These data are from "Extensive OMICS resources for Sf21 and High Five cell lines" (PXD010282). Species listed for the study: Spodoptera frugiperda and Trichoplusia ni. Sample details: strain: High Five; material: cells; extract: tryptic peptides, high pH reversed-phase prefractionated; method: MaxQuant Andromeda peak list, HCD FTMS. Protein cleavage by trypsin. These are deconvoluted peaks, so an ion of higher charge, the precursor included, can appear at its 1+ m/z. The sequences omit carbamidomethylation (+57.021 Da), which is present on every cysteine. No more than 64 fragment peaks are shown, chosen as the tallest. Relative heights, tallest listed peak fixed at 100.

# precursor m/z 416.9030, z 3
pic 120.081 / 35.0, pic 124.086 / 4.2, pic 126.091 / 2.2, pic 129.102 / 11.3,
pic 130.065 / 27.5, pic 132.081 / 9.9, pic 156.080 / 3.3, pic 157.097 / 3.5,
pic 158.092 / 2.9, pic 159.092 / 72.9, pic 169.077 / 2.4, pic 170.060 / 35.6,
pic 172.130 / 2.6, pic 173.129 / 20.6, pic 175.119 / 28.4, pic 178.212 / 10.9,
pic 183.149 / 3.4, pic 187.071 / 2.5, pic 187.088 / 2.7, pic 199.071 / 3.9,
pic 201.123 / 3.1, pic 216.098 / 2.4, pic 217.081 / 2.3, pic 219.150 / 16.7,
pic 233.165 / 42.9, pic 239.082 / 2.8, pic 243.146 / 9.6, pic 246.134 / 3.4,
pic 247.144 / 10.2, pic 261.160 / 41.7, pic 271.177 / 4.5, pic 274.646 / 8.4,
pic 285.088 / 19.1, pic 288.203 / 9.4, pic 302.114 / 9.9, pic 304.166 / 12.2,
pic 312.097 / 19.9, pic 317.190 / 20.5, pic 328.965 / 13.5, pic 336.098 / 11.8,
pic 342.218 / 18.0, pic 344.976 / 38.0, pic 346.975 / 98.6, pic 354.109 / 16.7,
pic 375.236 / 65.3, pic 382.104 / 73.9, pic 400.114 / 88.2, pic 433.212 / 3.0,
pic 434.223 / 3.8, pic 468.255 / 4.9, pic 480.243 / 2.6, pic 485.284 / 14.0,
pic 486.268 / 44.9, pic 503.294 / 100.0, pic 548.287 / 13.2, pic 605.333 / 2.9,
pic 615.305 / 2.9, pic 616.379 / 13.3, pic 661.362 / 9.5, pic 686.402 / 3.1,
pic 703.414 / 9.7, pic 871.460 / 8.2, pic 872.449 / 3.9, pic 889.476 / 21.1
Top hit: IFVGESLQSLR [firm, 99%]
PTMs: none
Elemental formula: C56H93N15O17
Matched intensity: 40%
Bond coverage: 8 of 10
Protein: Dipeptidyl peptidase 3 (LOC113495042, A0A7E5VMK3)
Location: 113-123
Protein's organism: Trichoplusia ni
Neutral mass: 1247.687 Da
Peak assignments:
y4	503.294
y3	375.236
y4-17	486.268
a2	233.165
b2	261.160
immonium F	120.081
y1	175.119
y8	889.476
b3-18	342.218
y4-18	485.284
y5	616.379
int. FVG	304.166
y6	703.414
b2-18	243.146
y2	288.203
y8-18	871.460
y2-17	271.177
y8-17	872.449
int. FVGE	433.212
y1-17	158.092